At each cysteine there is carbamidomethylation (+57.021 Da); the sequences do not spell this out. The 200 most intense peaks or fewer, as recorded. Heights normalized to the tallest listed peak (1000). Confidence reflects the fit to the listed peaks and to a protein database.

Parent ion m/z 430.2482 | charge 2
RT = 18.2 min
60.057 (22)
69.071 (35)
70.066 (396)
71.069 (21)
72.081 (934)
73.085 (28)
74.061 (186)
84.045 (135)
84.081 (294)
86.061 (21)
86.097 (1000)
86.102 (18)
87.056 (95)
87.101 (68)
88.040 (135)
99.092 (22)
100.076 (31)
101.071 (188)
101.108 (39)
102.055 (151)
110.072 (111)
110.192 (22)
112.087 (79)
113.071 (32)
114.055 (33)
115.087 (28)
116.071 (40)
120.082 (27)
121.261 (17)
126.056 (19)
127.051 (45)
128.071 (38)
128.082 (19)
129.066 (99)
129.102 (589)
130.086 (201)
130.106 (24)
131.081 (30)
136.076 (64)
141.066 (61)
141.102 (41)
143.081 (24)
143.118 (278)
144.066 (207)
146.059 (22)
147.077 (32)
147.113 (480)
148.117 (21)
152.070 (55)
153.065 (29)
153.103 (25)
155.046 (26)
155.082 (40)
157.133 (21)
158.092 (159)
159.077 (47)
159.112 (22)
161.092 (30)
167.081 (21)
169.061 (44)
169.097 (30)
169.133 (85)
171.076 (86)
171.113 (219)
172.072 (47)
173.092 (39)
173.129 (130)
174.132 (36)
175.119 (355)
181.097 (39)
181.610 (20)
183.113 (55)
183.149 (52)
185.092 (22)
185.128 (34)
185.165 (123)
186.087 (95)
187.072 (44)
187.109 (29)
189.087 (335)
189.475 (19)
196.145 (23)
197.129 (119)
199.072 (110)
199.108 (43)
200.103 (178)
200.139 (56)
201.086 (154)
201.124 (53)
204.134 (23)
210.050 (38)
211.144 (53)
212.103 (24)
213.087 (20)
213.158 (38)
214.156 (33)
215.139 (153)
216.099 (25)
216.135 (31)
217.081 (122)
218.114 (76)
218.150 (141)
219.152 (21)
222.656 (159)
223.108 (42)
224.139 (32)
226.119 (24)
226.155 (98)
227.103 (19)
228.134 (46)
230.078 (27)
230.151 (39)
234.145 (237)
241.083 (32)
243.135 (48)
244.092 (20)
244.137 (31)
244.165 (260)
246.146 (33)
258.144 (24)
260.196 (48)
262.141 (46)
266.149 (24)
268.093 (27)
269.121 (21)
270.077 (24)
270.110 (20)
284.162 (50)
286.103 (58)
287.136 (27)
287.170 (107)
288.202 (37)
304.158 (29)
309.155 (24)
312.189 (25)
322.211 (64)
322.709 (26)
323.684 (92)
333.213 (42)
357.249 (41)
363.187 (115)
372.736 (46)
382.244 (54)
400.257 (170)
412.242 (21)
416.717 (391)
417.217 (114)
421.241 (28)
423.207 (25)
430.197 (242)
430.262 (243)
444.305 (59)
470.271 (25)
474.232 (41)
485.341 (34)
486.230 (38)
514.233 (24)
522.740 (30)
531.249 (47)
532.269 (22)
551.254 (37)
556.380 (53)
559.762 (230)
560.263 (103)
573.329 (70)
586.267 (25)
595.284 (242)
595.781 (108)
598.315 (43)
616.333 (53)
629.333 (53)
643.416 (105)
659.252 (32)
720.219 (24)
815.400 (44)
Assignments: 70.07: imm P; 71.07: imm P+i; 74.06: imm T; 84.08: imm K-NH3; 86.10: imm L/I; 87.10: imm L/I+i; 88.04: a1; 101.11: imm K; 129.10: y1-H2O; 130.09: y1-NH3; 130.11: y1-H2O+i; 147.11: y1; 148.12: y1+i; 189.09: a2; 199.07: b2-H2O; 217.08: b2; 226.16: y2-H2O; 244.17: y2; 286.10: b3-H2O; 287.17: internal SAK; 322.21: y6^2; 357.25: y3; 372.74: y7^2; 400.26: internal SAKL; 421.24: precursor-H2O^2; 485.34: y4; 556.38: y5; 598.32: b6-H2O; 616.33: b6; 643.42: y6
Proposed peptide: DTSAKLPK
Estimated confidence: secure
Modified residues: none; Monoisotopic mass: 858.4811 Da; Matched intensity: 34%; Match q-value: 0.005; From protein: Large ribosomal subunit protein eL6 (rpl-6, P47991); Taxon: Caenorhabditis elegans; Observed mass: 858.482 Da

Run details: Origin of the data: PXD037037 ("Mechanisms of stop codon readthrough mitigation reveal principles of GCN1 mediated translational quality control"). The study covers Caenorhabditis elegans and Homo sapiens. Proteins were subjected to digestion with trypsin. The measurements used Q Exactive HF as the mass spectrometer and HCD for fragmentation.